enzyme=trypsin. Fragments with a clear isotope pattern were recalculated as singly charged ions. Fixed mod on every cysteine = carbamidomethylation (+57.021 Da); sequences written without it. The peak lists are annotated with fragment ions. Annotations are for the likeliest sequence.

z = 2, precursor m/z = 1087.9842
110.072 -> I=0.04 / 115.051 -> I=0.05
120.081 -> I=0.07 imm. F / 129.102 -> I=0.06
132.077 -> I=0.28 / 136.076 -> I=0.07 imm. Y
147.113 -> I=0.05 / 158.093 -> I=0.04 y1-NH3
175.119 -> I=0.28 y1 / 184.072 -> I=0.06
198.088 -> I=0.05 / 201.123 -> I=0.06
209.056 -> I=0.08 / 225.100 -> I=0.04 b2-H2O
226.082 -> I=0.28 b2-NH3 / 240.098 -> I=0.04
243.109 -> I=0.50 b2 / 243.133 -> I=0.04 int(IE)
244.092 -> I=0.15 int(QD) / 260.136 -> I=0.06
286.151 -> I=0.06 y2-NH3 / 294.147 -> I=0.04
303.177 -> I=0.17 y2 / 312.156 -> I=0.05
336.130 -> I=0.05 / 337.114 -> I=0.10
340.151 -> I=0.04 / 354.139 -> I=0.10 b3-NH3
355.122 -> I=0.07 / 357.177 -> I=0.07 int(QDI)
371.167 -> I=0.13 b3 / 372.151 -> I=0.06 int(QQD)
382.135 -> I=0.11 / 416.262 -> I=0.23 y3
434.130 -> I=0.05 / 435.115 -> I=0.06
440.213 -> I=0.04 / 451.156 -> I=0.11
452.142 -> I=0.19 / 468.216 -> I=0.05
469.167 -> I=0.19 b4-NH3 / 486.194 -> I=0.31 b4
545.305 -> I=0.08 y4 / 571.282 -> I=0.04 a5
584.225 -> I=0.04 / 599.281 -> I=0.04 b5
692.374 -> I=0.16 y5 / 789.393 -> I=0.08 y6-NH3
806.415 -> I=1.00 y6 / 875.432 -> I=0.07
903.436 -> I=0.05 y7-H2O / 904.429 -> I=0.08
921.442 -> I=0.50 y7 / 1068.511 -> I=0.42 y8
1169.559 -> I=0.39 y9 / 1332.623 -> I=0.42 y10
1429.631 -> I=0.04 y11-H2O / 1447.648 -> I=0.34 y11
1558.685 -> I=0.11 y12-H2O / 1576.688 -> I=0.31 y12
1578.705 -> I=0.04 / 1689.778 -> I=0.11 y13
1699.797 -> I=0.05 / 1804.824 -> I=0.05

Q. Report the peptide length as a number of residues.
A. The peptide has 17 residues.

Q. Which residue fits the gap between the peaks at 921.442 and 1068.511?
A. The gap comes to 147.069. The residue that fits is phenylalanine (F), residue mass 147.068.

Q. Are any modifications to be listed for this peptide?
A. Yep: deamidation on N11.

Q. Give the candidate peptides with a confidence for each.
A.
1. NQQDIEDYTFN[+0.9840]NFEIQR: 0.98